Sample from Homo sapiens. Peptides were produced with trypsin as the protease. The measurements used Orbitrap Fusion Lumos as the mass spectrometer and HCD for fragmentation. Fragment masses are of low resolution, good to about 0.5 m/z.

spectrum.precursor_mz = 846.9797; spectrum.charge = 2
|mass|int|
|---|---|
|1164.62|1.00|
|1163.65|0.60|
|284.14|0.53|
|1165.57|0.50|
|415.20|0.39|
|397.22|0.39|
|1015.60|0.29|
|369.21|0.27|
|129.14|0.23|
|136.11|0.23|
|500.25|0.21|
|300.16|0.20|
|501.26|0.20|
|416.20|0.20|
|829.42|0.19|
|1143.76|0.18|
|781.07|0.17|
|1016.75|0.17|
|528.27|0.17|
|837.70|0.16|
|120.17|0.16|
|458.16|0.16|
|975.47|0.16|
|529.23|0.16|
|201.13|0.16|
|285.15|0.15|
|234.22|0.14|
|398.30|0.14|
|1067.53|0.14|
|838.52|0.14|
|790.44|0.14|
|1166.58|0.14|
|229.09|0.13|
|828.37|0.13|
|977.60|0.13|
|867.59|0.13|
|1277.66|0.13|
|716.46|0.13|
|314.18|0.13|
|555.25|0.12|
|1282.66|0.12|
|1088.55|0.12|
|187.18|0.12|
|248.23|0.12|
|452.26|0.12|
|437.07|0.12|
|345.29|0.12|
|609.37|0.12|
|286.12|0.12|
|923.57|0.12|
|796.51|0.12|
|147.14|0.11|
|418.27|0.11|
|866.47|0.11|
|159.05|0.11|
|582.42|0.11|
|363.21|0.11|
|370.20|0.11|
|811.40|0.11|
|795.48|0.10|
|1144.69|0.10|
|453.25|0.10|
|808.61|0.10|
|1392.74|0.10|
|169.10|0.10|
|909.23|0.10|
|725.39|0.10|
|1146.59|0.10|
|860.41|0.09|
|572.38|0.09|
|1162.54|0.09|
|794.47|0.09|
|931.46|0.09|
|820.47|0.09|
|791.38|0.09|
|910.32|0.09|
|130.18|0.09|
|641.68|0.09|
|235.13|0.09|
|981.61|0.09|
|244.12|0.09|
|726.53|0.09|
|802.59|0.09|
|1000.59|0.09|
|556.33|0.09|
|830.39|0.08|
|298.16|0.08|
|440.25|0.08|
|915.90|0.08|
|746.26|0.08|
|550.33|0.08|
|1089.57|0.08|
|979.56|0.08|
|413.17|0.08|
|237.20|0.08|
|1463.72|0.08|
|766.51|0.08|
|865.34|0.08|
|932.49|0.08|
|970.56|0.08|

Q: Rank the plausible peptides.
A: GTYDLKSVLGQLGITK 0.99

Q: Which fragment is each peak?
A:
415.20	y8²⁺
1015.60	y10
129.14	y1-H2O
136.11	imm. Y
829.42	y8
1143.76	y11
1016.75	y10 M+1
977.60	b9
716.46	y7
248.23	y2
437.07	b4
147.14	y1
418.27	y4
159.05	b2
1144.69	y11 M+1
572.38	y11²⁺
1162.54	b11
830.39	y8 M+1
550.33	b5

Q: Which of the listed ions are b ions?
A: b2, b4, b5, b9 and b11.

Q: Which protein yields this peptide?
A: Alpha-1-antitrypsin (SERPINA1, P01009), residues 319 to 334.

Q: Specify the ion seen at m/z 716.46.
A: The ion y7 accounts for m/z 716.46: the last 7 residues (GQLGITK), charge 1+.